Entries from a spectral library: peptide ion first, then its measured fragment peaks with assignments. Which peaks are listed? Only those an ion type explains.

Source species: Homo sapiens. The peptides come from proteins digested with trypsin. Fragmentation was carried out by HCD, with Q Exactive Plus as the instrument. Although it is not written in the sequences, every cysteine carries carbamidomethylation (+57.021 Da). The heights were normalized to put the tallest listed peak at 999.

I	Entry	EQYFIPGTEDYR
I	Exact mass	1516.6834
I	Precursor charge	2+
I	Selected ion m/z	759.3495
(120.081 : 193) imm. F
(136.076 : 514) imm. Y
(175.119 : 130) y1
(240.098 : 142) b2-H2O
(241.082 : 48) b2-NH3
(258.108 : 172) b2
(283.145 : 68) internal-YF-CO
(292.129 : 81) internal-QY
(311.139 : 56) internal-YF
(338.183 : 125) y2
(403.162 : 269) b3-H2O
(421.174 : 105) b3
(550.235 : 48) b4-H2O
(568.241 : 85) b4
(837.373 : 999) y7
(950.462 : 148) y8
(1097.528 : 134) y9
(1260.596 : 149) y10
//
P(correct): 0.99

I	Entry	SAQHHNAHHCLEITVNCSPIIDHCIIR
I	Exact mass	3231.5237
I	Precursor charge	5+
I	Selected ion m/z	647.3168
(110.071 : 191) imm. H
(133.043 : 103) imm. C(cam)
(175.119 : 190) y1
(275.082 : 154) internal-NC
(379.548 : 104) y9+++
(463.747 : 208) y7++
(474.876 : 326) b12+++
(546.253 : 143) b14+++
(561.319 : 124) y4
(568.817 : 813) y9++
(590.741 : 205) b10++
(612.332 : 357) y10++
(692.348 : 269) y11++
(711.809 : 999) b12++
(740.857 : 161) y12-NH3++
(741.362 : 162) y12-NH3++ M+1
(749.370 : 547) y12++
(768.351 : 386) b13++
(790.391 : 120) y13-NH3++
(809.868 : 993) b14-H2O++
(813.404 : 286) y6
(818.874 : 307) b14++
(859.412 : 97) b15-H2O++
(868.408 : 117) b15++
(925.431 : 105) b16++
(926.484 : 289) y7
(1136.626 : 276) y9
//
P(correct): 0.90

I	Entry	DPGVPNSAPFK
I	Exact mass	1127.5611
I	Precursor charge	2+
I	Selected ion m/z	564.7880
(120.081 : 75) imm. F
(129.102 : 106) y1-H2O
(147.113 : 73) y1
(169.098 : 39) internal-AP
(185.092 : 106) a2
(195.077 : 38) b2-H2O
(213.087 : 291) b2
(245.129 : 32) internal-PF
(252.100 : 55) b3-H2O
(270.109 : 678) b3
(341.181 : 274) a4
(369.175 : 140) b4
(380.703 : 46) y7++
(391.234 : 248) y3
(760.398 : 999) y7
//
P(correct): 0.99

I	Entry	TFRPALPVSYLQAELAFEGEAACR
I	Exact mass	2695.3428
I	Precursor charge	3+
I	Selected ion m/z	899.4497
(120.081 : 210) imm. F
(136.076 : 413) imm. Y
(175.119 : 152) y1
(183.149 : 111) internal-LP-CO
(197.128 : 109) internal-PV
(211.144 : 107) internal-LP
(314.172 : 99) internal-AEL
(406.185 : 165) y3
(477.225 : 304) y4
(557.811 : 116) b10-H2O++
(560.304 : 104) internal-PVSYL
(566.812 : 152) b10++
(623.360 : 155) b11++
(663.285 : 826) y6
(686.399 : 452) b6
(687.392 : 244) b12++
(713.904 : 121) b13-H2O++
(714.394 : 91) b13-NH3++
(722.905 : 288) b13++
(787.425 : 379) b14++
(792.323 : 547) y7
(939.404 : 999) y8
(951.545 : 156) b9-H2O
(969.545 : 354) b9
(1010.438 : 879) y9
(1123.529 : 377) y10
(1132.615 : 303) b10
(1245.707 : 268) b11
(1252.561 : 364) y11
(1323.596 : 388) y12
(1373.773 : 114) b12
//
P(correct): 0.90